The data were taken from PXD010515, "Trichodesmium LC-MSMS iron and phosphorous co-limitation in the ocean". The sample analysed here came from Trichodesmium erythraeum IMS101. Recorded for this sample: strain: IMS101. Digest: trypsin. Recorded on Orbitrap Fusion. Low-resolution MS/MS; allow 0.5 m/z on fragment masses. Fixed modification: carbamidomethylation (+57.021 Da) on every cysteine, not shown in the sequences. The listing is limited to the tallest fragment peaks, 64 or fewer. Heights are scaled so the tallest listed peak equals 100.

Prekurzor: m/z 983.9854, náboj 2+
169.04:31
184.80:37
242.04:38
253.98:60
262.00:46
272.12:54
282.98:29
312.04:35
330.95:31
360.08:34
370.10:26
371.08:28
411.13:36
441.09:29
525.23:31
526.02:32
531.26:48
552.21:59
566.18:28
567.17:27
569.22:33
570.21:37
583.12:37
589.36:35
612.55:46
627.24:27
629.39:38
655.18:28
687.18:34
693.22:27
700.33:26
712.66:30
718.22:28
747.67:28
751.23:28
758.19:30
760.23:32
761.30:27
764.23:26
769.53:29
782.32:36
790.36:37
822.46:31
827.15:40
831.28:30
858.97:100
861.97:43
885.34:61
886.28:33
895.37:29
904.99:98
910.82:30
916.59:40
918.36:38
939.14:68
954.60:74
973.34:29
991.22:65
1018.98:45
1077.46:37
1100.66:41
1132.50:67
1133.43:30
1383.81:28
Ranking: {"AISLPVDVEASPFDTYDK": 0.90}
Modified residues: none | Chemical formula: C89H135N19O31 | Explained intensity: 14% | Cleavages seen: 5 of 17 | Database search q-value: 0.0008 | Neutral mass: 1965.956 Da | Stretches of unproven order: A1-I2, L4-S11, P12-D14, T15-Y16, D17-K18
Interpreted peaks: y2 (262.00), y4 (526.02), y7 (885.34), b2 (184.80), b3 (272.12), y11-H2O^2 (627.24), b3-H2O (253.98), y7 iso1 (886.28)